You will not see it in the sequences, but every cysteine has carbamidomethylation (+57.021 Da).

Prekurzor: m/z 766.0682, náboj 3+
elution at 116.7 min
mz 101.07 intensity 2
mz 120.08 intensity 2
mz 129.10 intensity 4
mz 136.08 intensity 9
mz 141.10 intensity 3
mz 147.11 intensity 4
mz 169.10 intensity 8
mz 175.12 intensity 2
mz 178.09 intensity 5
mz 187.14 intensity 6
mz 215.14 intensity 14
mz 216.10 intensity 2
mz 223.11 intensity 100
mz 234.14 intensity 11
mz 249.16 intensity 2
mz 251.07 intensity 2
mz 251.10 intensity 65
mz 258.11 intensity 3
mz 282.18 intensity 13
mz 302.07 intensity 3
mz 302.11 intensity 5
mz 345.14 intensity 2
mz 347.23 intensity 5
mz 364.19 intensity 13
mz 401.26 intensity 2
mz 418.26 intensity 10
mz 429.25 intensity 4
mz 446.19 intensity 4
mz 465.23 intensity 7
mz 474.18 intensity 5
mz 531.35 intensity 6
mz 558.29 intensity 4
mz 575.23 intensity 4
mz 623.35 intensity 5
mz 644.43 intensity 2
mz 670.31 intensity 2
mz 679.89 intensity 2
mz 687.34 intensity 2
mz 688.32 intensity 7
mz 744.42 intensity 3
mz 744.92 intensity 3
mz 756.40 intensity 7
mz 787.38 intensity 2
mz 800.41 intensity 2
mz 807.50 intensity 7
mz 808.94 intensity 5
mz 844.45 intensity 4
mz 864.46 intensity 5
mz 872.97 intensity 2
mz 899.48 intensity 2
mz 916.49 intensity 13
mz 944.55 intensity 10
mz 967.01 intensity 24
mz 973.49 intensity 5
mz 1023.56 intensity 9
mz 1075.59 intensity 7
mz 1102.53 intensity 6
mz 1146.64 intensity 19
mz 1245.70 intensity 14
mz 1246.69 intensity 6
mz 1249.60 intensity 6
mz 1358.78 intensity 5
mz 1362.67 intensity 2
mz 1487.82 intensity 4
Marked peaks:
mz,ion
147.11,y1
234.14,y2
347.23,y3
418.26,y4
531.35,y5
644.43,y6
807.50,y7
944.55,y8
1075.59,y9
1146.64,y10
1245.70,y11
623.35,y11^2
1358.78,y12
679.89,y12^2
1487.82,y13
744.42,y13^2
808.94,y14^2
872.97,y15^2
916.49,y16^2
967.01,y17^2
1023.56,y18^2
251.10,b2
364.19,b3
465.23,b4
129.10,y1-H2O
800.41,y14-NH3^2
864.46,y15-NH3^2
223.11,a2
187.14,IT-CO internal
215.14,IT internal
216.10,SQ internal
258.11,QE internal
345.14,SQE internal
446.19,TSQE internal
474.18,SQEE internal
101.07,imm(Q)
136.08,imm(Y)
744.92,y13^2 13C
First choice: SYITSQEEIVAMHYLIALSK
Certainty: 99%
Runners-up: none close
Intensity explained: 79%
Backbone bonds with an ion: 18 of 19
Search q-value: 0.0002
Observed mass: 2295.183 Da
Residues whose order the peaks leave open: S1-Y2

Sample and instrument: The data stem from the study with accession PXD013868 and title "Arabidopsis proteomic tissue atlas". Derived from Arabidopsis thaliana. Sample conditions: strain: Columbia-0; genotype: wild type. The digest was prepared with trypsin. The fragmentation method was HCD, and the measurements were made on Q Exactive HF.